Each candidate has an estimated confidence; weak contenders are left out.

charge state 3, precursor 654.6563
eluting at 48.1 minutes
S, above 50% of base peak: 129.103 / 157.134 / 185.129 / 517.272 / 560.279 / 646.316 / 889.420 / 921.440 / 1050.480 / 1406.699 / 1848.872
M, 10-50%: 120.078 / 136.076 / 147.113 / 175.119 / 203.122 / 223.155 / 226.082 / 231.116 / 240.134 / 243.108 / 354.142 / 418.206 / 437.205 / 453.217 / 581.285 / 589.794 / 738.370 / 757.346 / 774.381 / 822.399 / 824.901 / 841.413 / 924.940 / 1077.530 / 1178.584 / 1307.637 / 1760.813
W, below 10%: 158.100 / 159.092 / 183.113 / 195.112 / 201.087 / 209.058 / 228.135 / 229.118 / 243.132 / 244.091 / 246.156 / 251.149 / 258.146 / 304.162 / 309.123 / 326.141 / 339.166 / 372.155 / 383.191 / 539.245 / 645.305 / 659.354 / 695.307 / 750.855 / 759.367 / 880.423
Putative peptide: LAENQVEKEFQEVNER (high)
Modified residues: none; Formula: C83H132N24O31; Precursor error: -1.0 ppm; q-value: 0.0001; Species: Plasmodium falciparum; Neutral mass: 1960.947 Da
Fragment annotation: 175.119 = y1+, 304.162 = y2+, 418.206 = y3+, 517.272 = y4+, 646.316 = y5+, 774.381 = y6+, 921.440 = y7+, 1050.480 = y8+, 1178.584 = y9+, 589.794 = y9++, 1307.637 = y10+, 1406.699 = y11+, 824.901 = y13++, 889.420 = y14++, 1848.872 = y15+, 924.940 = y15++, 185.129 = b2+, 757.346 = y6-NH3+, 581.285 = y9-NH3++, 645.305 = y10-H2O++, 759.367 = y12-NH3++, 1760.813 = y14-NH3+, 880.423 = y14-H2O++, 539.245 = b5-NH3+, 157.134 = a2+, 201.087 = int(AE), 226.082 = int(EN-H2O), 228.135 = int(QV), 229.118 = int(VE), 240.134 = int(EK-H2O), 243.108 = int(NQ), 244.091 = int(EN), 258.146 = int(EK), 120.078 = imm(F)

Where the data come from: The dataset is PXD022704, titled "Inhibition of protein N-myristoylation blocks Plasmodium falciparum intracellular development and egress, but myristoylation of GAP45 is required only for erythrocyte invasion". The sample was obtained from Plasmodium falciparum 3D7. Recorded for this sample: strain: 3D7; material: schizont-stage parasites (saponin-lysed infected erythrocytes); treatment: vehicle (DMSO); time: 11 hours labelling, 34 to 45 hours post-invasion; medium: RPMI 1640 with Albumax II; extract: YnMyr-labelled proteins, neutravidin enriched. Digestion: trypsin. MS/MS acquired on Q Exactive.